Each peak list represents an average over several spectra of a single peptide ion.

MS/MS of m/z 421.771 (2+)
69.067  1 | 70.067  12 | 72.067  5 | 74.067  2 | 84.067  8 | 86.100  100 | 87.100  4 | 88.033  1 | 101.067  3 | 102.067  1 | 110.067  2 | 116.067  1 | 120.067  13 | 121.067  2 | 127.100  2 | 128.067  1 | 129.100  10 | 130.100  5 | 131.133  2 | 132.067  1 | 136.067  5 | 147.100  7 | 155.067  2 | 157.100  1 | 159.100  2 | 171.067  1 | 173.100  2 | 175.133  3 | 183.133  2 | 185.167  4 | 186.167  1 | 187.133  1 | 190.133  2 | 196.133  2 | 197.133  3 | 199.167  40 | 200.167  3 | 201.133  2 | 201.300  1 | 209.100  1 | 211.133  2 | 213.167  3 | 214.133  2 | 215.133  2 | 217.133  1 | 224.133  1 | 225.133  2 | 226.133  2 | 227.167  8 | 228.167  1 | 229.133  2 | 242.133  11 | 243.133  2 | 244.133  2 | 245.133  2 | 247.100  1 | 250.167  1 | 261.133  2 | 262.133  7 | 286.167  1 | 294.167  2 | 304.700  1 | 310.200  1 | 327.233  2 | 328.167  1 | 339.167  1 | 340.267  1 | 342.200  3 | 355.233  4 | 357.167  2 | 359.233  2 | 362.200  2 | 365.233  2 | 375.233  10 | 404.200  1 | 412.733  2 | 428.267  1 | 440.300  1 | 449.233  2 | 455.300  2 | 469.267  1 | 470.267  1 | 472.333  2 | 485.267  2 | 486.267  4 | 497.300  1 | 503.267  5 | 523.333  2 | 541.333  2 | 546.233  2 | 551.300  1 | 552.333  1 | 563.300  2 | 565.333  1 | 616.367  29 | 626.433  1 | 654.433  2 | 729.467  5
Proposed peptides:
#1 LIIQLDK, 98%
Elemental formula: C39H71N9O11 | Theoretical neutral mass: 841.5273 Da | Intensity explained: 44%
What each peak is: 262.133 = y2 +DK | 375.233 = y3 +L | 503.267 = y4 +Q | 616.367 = y5 +I | 729.467 = y6 +I | 365.233 = y6++ | 227.167 = b2 +LI | 340.267 = b3 +I | 129.100 = y1-H2O | 244.133 = y2-H2O | 485.267 = y4-H2O | 486.267 = y4-NH3 | 243.133 = y4-H2O++ | 86.100 = a1 | 228.167 = b2 M+1

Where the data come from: Species sampled: Rattus norvegicus. Spectra were acquired by CID fragmentation.